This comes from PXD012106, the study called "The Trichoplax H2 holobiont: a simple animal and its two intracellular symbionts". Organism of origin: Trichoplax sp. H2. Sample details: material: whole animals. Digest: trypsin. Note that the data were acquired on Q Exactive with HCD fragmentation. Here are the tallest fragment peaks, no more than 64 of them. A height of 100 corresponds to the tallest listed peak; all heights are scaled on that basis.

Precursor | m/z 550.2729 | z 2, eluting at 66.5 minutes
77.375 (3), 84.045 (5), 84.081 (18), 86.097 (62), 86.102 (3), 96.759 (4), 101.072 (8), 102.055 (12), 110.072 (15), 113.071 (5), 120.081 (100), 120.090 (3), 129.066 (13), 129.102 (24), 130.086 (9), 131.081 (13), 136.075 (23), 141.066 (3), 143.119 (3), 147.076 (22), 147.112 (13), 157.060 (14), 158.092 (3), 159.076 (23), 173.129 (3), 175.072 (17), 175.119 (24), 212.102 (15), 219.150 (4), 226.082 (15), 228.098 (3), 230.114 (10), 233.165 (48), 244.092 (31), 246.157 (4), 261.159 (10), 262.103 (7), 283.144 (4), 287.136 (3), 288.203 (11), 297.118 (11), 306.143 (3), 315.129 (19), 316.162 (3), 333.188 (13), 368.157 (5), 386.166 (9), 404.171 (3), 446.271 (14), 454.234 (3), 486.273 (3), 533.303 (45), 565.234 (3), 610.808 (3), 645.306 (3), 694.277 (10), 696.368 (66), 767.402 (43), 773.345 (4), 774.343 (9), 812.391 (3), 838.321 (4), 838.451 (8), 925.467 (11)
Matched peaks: 175.119 -> y1, 246.157 -> y2, 333.188 -> y3, 446.271 -> y4, 533.303 -> y5, 696.368 -> y6, 767.402 -> y7, 838.451 -> y8, 925.467 -> y9, 175.072 -> b2, 262.103 -> b3, 404.171 -> b5, 158.092 -> y1-NH3, 316.162 -> y3-NH3, 454.234 -> y9-H2O^2, 157.060 -> b2-H2O, 244.092 -> b3-H2O, 315.129 -> b4-H2O, 386.166 -> b5-H2O, 147.076 -> a2, 131.081 -> internal SA-CO, 141.066 -> internal SA-H2O, 159.076 -> internal SA, 212.102 -> internal SAA-H2O, 230.114 -> internal SAA, 306.143 -> internal AAY, 86.097 -> Imm-L/I, 136.075 -> Imm-Y
First choice: SSSAAYSLSAR (confidence 99%)
Elemental formula: C45H74N14O18 | Calculated mass: 1098.5306 Da | Precursor mass error: +0.6 ppm | Explained intensity: 56% | Backbone bonds with an ion: 9 of 10 | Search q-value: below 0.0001